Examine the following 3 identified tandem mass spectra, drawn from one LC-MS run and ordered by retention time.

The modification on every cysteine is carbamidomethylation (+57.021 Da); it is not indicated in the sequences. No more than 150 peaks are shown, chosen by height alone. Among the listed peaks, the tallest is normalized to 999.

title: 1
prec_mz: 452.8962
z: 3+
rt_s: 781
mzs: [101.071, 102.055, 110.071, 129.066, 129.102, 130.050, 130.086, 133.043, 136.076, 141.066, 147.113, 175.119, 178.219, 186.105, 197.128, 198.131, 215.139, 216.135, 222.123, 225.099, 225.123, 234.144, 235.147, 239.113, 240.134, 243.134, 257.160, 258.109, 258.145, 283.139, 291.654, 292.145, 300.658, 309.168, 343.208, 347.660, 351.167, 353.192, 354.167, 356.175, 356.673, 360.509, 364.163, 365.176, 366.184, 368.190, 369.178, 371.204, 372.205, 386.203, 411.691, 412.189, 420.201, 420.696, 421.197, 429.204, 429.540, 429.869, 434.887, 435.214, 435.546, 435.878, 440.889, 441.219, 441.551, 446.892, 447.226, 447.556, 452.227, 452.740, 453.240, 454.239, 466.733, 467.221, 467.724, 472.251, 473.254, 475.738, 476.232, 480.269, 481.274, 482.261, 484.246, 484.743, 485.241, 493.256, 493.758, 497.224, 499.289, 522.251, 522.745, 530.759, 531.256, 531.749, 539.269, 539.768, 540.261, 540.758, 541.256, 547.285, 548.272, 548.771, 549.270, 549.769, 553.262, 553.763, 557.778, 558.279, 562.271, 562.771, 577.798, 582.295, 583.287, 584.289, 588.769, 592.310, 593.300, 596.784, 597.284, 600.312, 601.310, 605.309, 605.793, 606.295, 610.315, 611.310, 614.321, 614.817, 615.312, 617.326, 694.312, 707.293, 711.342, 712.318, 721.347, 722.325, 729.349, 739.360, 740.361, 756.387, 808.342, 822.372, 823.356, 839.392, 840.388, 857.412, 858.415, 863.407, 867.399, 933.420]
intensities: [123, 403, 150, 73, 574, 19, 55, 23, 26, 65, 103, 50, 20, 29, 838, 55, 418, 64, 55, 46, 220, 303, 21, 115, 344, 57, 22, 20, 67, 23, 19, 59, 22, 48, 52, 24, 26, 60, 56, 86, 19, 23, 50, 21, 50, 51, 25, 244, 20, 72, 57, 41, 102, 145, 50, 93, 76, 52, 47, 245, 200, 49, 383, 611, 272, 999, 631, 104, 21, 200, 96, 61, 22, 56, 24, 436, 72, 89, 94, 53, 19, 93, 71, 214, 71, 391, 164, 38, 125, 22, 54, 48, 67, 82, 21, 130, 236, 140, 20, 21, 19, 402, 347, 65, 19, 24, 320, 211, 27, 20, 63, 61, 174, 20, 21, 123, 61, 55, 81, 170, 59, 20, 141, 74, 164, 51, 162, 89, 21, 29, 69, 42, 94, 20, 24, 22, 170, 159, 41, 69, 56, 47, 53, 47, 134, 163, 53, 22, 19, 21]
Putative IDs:
  ELEKQEQTHSK (confidence 99%)
Theoretical neutral mass: 1355.6681 Da
Explained intensity: 66%
Backbone bonds with an ion: 10 of 10
Assignments:
* 101.071 = Imm-Q
* 102.055 = a1+
* 110.071 = Imm-H
* 129.102 = y1-H2O+
* 130.086 = y1-NH3+
* 147.113 = y1+
* 186.105 = y3++
* 215.139 = a2+
* 216.135 = y2-H2O+
* 225.099 = HS internal
* 225.123 = b2-H2O+
* 234.144 = y2+
* 235.147 = y2+ iso1
* 239.113 = TH internal
* 240.134 = EK-H2O internal
* 243.134 = b2+
* 257.160 = KQ internal
* 258.109 = QE internal
* 258.145 = EK internal
* 291.654 = y5-H2O++
* 292.145 = y5-NH3++
* 300.658 = y5++
* 353.192 = y3-H2O+
* 354.167 = b3-H2O+
* 356.175 = y6-H2O++
* 356.673 = y6-H2O++ iso1
* 365.176 = y6++
* 368.190 = EKQ-H2O internal
* 371.204 = y3+
* 372.205 = y3+ iso1
* 386.203 = EKQ internal
* 420.201 = y7-H2O++
* 420.696 = y7-NH3++
* 421.197 = y7-NH3++ iso1
* 429.204 = y7++
* 446.892 = p-H2O+++
* 447.226 = p-H2O+++ iso1
* 447.556 = p-H2O+++ iso2
* 454.239 = y4-H2O+
* 472.251 = y4+
* 473.254 = y4+ iso1
* 482.261 = b4-H2O+
* 484.246 = y8-H2O++
* 484.743 = b8-H2O++
* 485.241 = b8-H2O++ iso1
* 493.256 = y8++
* 493.758 = y8++ iso1
* 499.289 = LEKQ internal
* 548.771 = y9-H2O++
* 549.270 = y9-H2O++ iso1
* 549.769 = y9-H2O++ iso2
* 553.262 = b9-H2O++
* 553.763 = b9-NH3++
* 557.778 = y9++
* 558.279 = y9++ iso1
* 562.271 = b9++
* 562.771 = b9++ iso1
* 582.295 = y5-H2O+
* 583.287 = y5-NH3+
* 584.289 = y5-NH3+ iso1
* 596.784 = b10-H2O++
* 597.284 = b10-H2O++ iso1
* 600.312 = y5+
* 601.310 = y5+ iso1
* 605.309 = y10-H2O++
* 605.793 = b10++
* 606.295 = b10++ iso1
* 610.315 = b5-H2O+
* 611.310 = b5-NH3+
* 614.321 = y10++
* 614.817 = y10++ iso1
* 615.312 = y10++ iso2
* 711.342 = y6-H2O+
* 712.318 = y6-NH3+
* 729.349 = y6+
* 739.360 = b6-H2O+
* 740.361 = b6-H2O+ iso1
* 839.392 = y7-H2O+
* 840.388 = y7-NH3+
* 857.412 = y7+
* 858.415 = y7+ iso1

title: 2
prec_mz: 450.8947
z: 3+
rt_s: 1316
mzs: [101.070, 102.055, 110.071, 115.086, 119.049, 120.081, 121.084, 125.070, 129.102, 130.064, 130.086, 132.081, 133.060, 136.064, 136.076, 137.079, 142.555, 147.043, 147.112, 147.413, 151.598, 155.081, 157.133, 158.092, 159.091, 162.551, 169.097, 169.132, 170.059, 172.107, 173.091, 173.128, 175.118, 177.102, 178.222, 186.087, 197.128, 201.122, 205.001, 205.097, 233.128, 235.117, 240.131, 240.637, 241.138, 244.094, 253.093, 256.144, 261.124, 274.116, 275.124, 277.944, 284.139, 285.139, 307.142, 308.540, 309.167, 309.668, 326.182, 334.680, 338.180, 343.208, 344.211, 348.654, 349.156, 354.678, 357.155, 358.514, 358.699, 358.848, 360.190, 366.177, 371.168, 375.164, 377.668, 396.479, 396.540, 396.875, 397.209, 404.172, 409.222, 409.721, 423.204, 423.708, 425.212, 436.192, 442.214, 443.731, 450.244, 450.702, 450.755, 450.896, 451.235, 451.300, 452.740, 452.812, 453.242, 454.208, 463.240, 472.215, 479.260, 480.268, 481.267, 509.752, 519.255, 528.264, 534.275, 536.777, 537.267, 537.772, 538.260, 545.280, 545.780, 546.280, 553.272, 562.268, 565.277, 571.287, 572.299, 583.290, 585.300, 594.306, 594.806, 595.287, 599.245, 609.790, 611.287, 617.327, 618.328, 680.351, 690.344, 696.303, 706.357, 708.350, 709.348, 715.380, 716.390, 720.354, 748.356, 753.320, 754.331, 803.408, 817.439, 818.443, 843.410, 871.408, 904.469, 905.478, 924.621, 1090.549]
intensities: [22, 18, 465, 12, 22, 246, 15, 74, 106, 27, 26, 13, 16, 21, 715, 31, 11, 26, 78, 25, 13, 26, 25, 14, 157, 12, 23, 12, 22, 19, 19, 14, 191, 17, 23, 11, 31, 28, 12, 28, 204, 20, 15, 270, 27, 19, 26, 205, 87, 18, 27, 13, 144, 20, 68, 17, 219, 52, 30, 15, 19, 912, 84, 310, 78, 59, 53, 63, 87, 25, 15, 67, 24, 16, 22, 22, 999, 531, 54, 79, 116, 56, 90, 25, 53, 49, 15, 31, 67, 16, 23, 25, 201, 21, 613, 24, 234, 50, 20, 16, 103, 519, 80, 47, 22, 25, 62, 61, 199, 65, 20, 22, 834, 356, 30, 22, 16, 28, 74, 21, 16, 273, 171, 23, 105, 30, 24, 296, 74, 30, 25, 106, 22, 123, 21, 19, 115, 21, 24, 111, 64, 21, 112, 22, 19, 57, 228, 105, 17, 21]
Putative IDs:
  YPWSTVHHPAR (confidence 99%)
Theoretical neutral mass: 1349.6629 Da
Explained intensity: 75%
Backbone bonds with an ion: 9 of 10
Assignments:
* 110.071 = Imm-H
* 136.076 = Imm-Y
* 137.079 = Imm-Y iso1
* 158.092 = y1-NH3+
* 159.091 = Imm-W
* 169.097 = PA internal
* 172.107 = y3++
* 173.128 = TV-CO internal
* 175.118 = y1+
* 201.122 = TV internal
* 233.128 = a2+
* 235.117 = HP internal
* 240.637 = y4++
* 241.138 = y4++ iso1
* 256.144 = PW-CO internal
* 261.124 = b2+
* 274.116 = WS internal
* 275.124 = HH internal
* 284.139 = PW internal
* 285.139 = PW internal iso1
* 309.167 = y5++
* 309.668 = y5++ iso1
* 326.182 = y3-NH3+
* 338.180 = TVH internal
* 343.208 = y3+
* 344.211 = y3+ iso1
* 357.155 = WST-H2O internal
* 358.699 = y6++
* 371.168 = PWS internal
* 375.164 = WST internal
* 396.540 = y10+++
* 396.875 = y10+++ iso1
* 397.209 = y10+++ iso2
* 409.222 = y7++
* 409.721 = y7++ iso1
* 425.212 = STVH internal
* 443.731 = y8-H2O++
* 450.896 = p+++
* 452.740 = y8++
* 453.242 = y8++ iso1
* 463.240 = y4-NH3+
* 472.215 = PWST internal
* 480.268 = y4+
* 481.267 = y4+ iso1
* 536.777 = y9-H2O++
* 537.267 = y9-NH3++
* 537.772 = y9-NH3++ iso1
* 545.780 = y9++
* 546.280 = y9++ iso1
* 571.287 = PWSTV internal
* 585.300 = y10-H2O++
* 594.306 = y10++
* 594.806 = y10++ iso1
* 617.327 = y5+
* 618.328 = y5+ iso1
* 708.350 = PWSTVH internal
* 709.348 = PWSTVH internal iso1
* 716.390 = y6+
* 817.439 = y7+
* 818.443 = y7+ iso1
* 843.410 = a7+
* 871.408 = b7+
* 904.469 = y8+
* 905.478 = y8+ iso1
* 1090.549 = y9+

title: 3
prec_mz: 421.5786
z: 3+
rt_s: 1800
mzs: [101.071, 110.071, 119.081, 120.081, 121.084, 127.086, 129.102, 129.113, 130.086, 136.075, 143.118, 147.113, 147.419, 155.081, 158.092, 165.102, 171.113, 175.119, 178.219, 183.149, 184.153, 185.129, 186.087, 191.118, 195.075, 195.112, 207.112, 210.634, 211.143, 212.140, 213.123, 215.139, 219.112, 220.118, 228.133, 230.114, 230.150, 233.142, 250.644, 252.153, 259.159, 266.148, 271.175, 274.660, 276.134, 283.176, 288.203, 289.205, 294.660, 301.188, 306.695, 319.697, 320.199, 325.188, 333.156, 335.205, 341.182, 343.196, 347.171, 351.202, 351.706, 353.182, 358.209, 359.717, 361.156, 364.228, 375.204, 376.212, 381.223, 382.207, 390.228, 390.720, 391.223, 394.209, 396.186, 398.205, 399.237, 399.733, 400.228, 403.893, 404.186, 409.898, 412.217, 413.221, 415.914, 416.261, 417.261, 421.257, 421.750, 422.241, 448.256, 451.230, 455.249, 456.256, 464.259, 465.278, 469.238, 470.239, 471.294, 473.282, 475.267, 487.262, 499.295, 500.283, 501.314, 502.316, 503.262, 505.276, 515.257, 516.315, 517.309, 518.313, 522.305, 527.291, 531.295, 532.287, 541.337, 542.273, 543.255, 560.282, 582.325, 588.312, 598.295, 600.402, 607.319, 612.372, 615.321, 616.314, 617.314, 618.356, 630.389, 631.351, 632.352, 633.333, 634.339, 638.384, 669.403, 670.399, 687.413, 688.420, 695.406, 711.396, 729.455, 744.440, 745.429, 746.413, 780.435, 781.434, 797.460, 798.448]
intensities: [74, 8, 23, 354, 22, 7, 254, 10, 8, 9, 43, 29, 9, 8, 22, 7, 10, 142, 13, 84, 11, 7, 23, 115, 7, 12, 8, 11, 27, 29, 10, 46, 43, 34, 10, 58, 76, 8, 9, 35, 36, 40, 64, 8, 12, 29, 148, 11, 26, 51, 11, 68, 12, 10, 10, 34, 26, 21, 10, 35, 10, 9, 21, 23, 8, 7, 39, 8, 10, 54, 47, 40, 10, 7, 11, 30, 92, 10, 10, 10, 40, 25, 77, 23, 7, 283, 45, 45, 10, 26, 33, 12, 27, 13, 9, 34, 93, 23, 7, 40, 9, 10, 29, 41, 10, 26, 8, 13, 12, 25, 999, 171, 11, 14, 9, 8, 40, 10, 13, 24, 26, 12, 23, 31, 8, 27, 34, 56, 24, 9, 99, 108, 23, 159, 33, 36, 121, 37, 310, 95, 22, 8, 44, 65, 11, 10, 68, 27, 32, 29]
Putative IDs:
  TKAFQGLTQLR (confidence 98%)
Theoretical neutral mass: 1261.7143 Da
Explained intensity: 64%
Backbone bonds with an ion: 9 of 10
Assignments:
* 101.071 = Imm-Q
* 120.081 = Imm-F
* 121.084 = Imm-F iso1
* 129.113 = Imm-R
* 143.118 = GL-CO internal
* 158.092 = y1-NH3+
* 171.113 = GL internal
* 175.119 = y1+
* 186.087 = QG internal
* 191.118 = AF-CO internal
* 212.140 = b2-H2O+
* 213.123 = b2-NH3+
* 215.139 = LT internal
* 219.112 = AF internal
* 230.114 = TQ internal
* 230.150 = b2+
* 250.644 = y4-NH3++
* 259.159 = y4++
* 271.175 = y2-NH3+
* 276.134 = FQ internal
* 283.176 = b3-H2O+
* 288.203 = y2+
* 289.205 = y2+ iso1
* 301.188 = b3+
* 306.695 = y5-H2O++
* 325.188 = LTQ-H2O internal
* 333.156 = FQG internal
* 335.205 = y6-H2O++
* 343.196 = LTQ internal
* 347.171 = AFQ internal
* 399.237 = y3-NH3+
* 404.186 = AFQG internal
* 416.261 = y3+
* 417.261 = y3+ iso1
* 448.256 = b4+
* 475.267 = KAFQ internal
* 499.295 = y4-H2O+
* 500.283 = y4-NH3+
* 517.309 = y4+
* 518.313 = y4+ iso1
* 615.321 = b6-H2O+
* 616.314 = b6-NH3+
* 617.314 = b6-NH3+ iso1
* 630.389 = y5+
* 633.333 = b6+
* 634.339 = b6+ iso1
* 669.403 = y6-H2O+
* 670.399 = y6-H2O+ iso1
* 687.413 = y6+
* 688.420 = y6+ iso1
* 746.413 = b7+
* 797.460 = y7-H2O+
* 798.448 = y7-NH3+

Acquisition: Sample details: run type: standard; material: synthetic tryptic peptide pool. The fragmentation method was HCD, and the measurements were made on Orbitrap Fusion ETD. Sample: chemically synthesised peptides.